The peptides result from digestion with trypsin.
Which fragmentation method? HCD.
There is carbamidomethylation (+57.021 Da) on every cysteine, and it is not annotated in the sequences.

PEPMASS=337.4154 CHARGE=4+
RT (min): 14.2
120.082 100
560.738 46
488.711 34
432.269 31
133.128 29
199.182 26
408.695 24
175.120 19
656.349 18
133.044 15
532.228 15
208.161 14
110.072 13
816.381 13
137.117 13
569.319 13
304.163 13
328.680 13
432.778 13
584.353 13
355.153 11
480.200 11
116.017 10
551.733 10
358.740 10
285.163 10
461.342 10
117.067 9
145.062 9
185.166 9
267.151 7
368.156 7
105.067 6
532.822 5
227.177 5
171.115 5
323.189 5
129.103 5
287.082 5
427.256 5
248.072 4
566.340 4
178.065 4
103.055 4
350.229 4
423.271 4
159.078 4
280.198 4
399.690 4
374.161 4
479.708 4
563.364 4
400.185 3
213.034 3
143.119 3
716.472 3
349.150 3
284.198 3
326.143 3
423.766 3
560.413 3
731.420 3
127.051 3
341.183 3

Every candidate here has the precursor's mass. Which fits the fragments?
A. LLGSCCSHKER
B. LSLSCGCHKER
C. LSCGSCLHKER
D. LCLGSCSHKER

Result: A, LLGSCCSHKER.

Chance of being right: 99%
Annotation: {"imm. H": 110.072, "internal GS-CO": 117.067, "internal GS-H2O": 127.051, "imm. C(cam)": 133.044, "internal LG-CO": 143.119, "internal GS": 145.062, "internal LG": 171.115, "y1+": 175.120, "a2+": 199.182, "b2+": 227.177, "internal SC": 248.072, "b3+": 284.198, "y4++": 285.163, "y2+": 304.163, "y7+++": 326.143, "y5++": 328.680, "y8+++": 355.153, "y9+++": 374.161, "y6-H2O++": 399.690, "y6-NH3++": 400.185, "y6++": 408.695, "y7-H2O++": 479.708, "y7-NH3++": 480.200, "y7++": 488.711, "y8++": 532.228, "y9-H2O++": 551.733, "y9++": 560.738, "y4+": 569.319, "y5+": 656.349, "y6+": 816.381}